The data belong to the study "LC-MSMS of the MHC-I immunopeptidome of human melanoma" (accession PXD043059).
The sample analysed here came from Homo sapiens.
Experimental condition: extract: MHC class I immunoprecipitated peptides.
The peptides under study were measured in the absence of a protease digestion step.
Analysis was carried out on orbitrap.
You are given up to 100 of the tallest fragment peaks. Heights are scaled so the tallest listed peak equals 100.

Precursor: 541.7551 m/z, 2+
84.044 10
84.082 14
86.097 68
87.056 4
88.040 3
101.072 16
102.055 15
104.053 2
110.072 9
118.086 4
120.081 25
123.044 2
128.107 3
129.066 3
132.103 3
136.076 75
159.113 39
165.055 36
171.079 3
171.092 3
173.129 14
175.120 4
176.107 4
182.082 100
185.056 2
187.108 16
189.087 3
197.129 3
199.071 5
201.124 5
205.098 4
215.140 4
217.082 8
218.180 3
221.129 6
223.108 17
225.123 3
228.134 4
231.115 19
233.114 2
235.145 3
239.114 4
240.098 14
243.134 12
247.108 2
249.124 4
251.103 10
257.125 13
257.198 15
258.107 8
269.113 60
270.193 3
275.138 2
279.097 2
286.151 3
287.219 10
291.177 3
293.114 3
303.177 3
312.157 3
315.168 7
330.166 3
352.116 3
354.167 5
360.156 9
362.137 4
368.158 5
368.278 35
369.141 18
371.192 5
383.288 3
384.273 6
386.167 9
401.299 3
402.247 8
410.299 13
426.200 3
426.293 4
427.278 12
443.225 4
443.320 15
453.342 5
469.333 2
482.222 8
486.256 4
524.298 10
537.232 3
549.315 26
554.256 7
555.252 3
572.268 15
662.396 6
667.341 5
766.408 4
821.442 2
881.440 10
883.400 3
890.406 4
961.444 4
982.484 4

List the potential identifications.
SVQQELESY [0.99]

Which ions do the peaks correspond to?
182.082 y1, 269.113 y2, 187.108 b2, 315.168 b3, 443.225 b4, 572.268 b5, 251.103 y2-H2O, 426.200 b4-NH3, 554.256 b5-H2O, 667.341 b6-H2O, 159.113 a2, 312.157 int LES-H2O, 330.166 int LES, 368.158 int QQE-H2O, 371.192 int QEL, 386.167 int QQE, 84.044 imm. E-H2O, 86.097 imm. L/I, 101.072 imm. Q, 102.055 imm. E, 136.076 imm. Y

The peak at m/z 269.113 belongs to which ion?
The signal at m/z 269.113 corresponds to y2, namely the last 2 residues (SY), charge 1+.